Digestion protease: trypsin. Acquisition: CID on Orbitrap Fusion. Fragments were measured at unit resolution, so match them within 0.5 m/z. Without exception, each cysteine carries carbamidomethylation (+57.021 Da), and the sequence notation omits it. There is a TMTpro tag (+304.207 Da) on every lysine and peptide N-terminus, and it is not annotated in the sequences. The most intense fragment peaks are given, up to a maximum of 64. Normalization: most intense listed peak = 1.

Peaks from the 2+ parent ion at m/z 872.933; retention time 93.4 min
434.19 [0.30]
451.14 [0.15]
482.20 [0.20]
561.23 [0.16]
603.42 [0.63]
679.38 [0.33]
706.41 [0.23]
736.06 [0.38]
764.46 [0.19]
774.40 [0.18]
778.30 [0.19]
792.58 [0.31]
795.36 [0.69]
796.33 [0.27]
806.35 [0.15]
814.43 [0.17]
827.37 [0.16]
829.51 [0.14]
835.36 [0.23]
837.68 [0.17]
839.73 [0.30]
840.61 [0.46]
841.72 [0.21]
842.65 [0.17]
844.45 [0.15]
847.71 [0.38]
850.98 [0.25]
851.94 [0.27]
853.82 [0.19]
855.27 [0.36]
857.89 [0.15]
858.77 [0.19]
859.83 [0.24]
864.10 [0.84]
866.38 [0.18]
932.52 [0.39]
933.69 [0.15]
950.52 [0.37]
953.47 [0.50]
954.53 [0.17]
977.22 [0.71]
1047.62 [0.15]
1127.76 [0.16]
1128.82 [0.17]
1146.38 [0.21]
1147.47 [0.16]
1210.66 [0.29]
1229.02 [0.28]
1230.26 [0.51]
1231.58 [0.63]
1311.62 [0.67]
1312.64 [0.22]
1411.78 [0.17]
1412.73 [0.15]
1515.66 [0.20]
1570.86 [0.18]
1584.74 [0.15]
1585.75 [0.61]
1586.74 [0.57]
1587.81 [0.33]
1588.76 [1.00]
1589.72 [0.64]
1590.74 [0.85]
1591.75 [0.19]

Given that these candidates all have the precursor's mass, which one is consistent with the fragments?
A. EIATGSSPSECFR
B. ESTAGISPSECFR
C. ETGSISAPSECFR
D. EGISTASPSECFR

Option C, ETGSISAPSECFR. The b and y ion matches total 8 for A, 7 for B, 12 for C and 9 for D.

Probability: 99%
Ion assignments:
  864.10 precursor-18^2
  795.36 y(6)
  1311.62 y(12)
  953.47 y(8)
  932.52 b(7)-18
  950.52 b(7)
  679.38 b(4)
  792.58 b(5)
  434.19 b(1)
  1210.66 y(11)
  796.33 y(6)+i
  1312.64 y(12)+i
  482.20 y(3)
  778.30 y(6)-17
  764.46 a(5)
  866.38 y(7)
  774.40 b(5)-18
  1570.86 b(12)
  954.53 y(8)+i
  933.69 b(7)-18+i
  1047.62 b(8)